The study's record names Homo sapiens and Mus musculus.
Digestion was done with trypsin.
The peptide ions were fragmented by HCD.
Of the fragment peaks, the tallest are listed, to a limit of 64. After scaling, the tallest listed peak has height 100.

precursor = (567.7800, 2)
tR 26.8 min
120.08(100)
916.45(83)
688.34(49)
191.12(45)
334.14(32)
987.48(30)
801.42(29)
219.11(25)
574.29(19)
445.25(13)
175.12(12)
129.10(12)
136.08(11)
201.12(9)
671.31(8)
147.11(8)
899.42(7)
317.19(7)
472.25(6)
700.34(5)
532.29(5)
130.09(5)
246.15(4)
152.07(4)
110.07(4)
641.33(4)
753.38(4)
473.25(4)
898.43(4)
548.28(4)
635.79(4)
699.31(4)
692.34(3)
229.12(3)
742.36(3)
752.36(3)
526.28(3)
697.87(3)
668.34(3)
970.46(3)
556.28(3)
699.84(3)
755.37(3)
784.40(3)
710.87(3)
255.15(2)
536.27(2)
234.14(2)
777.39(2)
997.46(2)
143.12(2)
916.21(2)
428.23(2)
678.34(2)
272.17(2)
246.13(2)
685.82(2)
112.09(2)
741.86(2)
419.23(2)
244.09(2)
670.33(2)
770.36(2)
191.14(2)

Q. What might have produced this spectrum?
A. FAN[+0.9840]LNEQAAR
Match confidence: near certain

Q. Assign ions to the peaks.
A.
112.09  imm(R-NH3)
120.08  imm(F)
175.12  y1
191.12  a2
219.11  b2
244.09  NE internal
246.15  y2
317.19  y3
334.14  b3
428.23  y4-NH3
445.25  y4
556.28  y5-H2O
574.29  y5
671.31  y6-NH3
688.34  y6
784.40  y7-NH3
801.42  y7
899.42  y8-NH3
916.45  y8
970.46  y9-NH3
987.48  y9

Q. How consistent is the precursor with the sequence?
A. The calculated m/z is 567.7805, so the error is -1.0 ppm.

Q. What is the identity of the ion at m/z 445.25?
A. The signal at m/z 445.25 is annotated y4: the last 4 residues (QAAR), charge 1+.

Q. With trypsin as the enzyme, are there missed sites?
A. No missed sites.

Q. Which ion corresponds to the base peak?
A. The peak at m/z 120.08 is imm(F): the immonium ion of phenylalanine.